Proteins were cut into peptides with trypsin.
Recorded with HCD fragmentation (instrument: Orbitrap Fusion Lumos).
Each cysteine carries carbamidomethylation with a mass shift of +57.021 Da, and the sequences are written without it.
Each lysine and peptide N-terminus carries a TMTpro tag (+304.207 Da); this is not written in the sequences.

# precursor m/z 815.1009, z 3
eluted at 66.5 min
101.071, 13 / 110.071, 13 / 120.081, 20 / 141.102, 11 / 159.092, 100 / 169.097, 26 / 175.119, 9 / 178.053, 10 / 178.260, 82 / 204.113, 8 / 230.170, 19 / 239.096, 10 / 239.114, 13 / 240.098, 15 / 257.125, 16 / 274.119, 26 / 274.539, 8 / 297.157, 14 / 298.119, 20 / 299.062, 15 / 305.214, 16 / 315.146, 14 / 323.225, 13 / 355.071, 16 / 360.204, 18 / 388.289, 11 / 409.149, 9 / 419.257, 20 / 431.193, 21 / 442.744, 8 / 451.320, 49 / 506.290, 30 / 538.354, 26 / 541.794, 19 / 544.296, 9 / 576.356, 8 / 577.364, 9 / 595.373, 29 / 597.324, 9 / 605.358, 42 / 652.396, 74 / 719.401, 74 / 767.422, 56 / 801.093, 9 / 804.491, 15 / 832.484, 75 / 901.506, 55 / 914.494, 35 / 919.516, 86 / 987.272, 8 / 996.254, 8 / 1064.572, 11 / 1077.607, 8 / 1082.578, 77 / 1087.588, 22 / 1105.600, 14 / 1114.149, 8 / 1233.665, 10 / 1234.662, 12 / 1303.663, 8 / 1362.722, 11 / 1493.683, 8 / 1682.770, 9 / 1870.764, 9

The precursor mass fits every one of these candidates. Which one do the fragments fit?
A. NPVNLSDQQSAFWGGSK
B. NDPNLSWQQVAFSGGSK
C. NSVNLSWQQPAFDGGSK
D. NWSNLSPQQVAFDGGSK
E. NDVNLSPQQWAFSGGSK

(C)

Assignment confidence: high
Matched peaks: y1 +K 451.32, y2 +S 538.35, y3 +G 595.37, y4 +G 652.40, y5 +D 767.42, y6 +F 914.49, y8 +PA 1082.58, y8++ 541.79, b1 +N 419.26, b2 +S 506.29, b3 +V 605.36, b4 +N 719.40, b5 +L 832.48, b6 +S 919.52, b7 +W 1105.60, b8 +Q 1233.67, y8-H2O 1064.57, b6-H2O 901.51, b7-H2O 1087.59, a3 577.36, a5 804.49, a7 1077.61, internal PA-CO 141.10, internal PA 169.10, internal QQ 257.13, internal SW 274.12, internal QPA 297.16, internal WQ 315.15, internal PAFD 431.19, immonium Q 101.07, immonium F 120.08, immonium W 159.09, whole tag 305.21, b8 M+1 1234.66